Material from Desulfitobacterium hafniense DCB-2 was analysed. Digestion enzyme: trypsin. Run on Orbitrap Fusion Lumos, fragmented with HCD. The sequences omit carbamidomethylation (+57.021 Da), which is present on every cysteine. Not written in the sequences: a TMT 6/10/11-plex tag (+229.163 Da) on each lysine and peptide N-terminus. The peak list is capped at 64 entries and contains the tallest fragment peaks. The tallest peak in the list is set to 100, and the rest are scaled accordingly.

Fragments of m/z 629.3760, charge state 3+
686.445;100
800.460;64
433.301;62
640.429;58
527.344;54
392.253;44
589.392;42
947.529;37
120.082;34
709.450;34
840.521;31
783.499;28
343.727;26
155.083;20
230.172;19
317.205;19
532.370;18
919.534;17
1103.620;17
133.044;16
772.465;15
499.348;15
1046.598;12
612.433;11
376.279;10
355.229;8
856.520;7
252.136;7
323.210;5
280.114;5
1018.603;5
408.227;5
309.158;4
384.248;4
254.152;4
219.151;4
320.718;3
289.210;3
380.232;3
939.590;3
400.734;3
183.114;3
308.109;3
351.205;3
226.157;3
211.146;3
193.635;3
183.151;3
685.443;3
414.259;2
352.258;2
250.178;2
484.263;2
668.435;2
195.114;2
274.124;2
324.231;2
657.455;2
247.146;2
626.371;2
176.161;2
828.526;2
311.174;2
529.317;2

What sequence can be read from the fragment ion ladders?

Precursor m/z 629.3760, charge 3+, neutral mass 1885.106 Da.

Series: y; read from: C-terminus; start: water plus a proton (19.018):
y1 376.279: +357.261 = K(+229.16)
y2 433.301: +57.022 = G
y3 532.370: +99.069 = V
y4 589.392: +57.022 = G
y5 686.445: +97.053 = P
y6 783.499: +97.054 = P
y7 840.521: +57.022 = G
y8 939.590: +99.069 = V
Interval from the last y ion to the full peptide (MH+): 946.52 = an unassigned stretch

The b ions, taken from the N-terminus, build up from a proton (1.007):
b1 317.205: +316.198 = S with the terminal +229.16
b2 414.259: +97.054 = P
b3 527.344: +113.085 = L/I
b4 640.429: +113.085 = L/I
b5 800.460: +160.031 = C(+57.02)
b6 947.529: +147.069 = F
b7 1046.598: +99.069 = V
b8 1103.620: +57.022 = G

Peptide matched to the spectrum: SPIICFVGPPGVGK, computed mass 1885.090 Da. Note that the steps do not separate L from I.

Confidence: 99%
Peaks accounted for: 120.082 = imm. F, 133.044 = imm. C(cam), 155.083 = internal GP, 183.151 = internal PI-28, 195.114 = internal PP, 211.146 = internal PI, 219.151 = internal FV-28, 230.172 = whole tag, 247.146 = internal FV, 252.136 = internal GPP, 254.152 = internal VGP, 274.124 = internal IC, 280.114 = internal CF-28, 289.210 = a1, 308.109 = internal CF, 309.158 = internal GPPG, 311.174 = internal PGVG, 317.205 = b1, 324.231 = internal PII, 343.727 = y5(2+), 351.205 = internal VGPP, 376.279 = y1, 392.253 = y6(2+), 408.227 = internal PPGVG, 414.259 = b2, 433.301 = y2, 484.263 = internal PIIC, 499.348 = a3, 527.344 = b3, 532.370 = y3, 589.392 = y4, 612.433 = a4, 640.429 = b4, 686.445 = y5, 772.465 = a5, 783.499 = y6, 800.460 = b5, 840.521 = y7, 919.534 = a6, 939.590 = y8, 947.529 = b6, 1018.603 = a7, 1046.598 = b7, 1103.620 = b8